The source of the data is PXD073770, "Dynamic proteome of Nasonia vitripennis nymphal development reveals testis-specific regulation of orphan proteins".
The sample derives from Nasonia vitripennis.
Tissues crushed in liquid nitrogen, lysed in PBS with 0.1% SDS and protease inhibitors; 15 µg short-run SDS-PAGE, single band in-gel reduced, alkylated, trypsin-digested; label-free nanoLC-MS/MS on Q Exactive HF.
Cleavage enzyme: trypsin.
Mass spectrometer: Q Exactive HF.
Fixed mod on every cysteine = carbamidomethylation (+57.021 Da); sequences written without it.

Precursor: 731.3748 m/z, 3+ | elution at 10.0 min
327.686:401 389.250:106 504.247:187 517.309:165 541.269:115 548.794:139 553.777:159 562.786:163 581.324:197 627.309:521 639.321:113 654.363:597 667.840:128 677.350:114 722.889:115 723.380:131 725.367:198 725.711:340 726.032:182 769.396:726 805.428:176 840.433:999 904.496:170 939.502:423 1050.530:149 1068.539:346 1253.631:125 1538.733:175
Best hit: SGQTHKVEGTVEVAN(+0.98)HQGGKK (highly likely)
Chemical formula: C91H150N30O33; Calculated mass: 2191.0982 Da; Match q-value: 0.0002; Stretches of unproven order: S1-K6, V7-V11, G18-K21
Annotated peaks: y6²⁺ at 327.686; y4 at 389.250; b10-H2O²⁺ at 504.247; y5 at 517.309; b11-H2O²⁺ at 553.777; b11²⁺ at 562.786; b12²⁺ at 627.309; b6 at 639.321; y6 at 654.363; b13-H2O²⁺ at 667.840; prec-H2O³⁺ at 725.367; y7 at 769.396; y8 at 840.433; y9 at 939.502; y10-H2O at 1050.530; y10 at 1068.539; b15 at 1538.733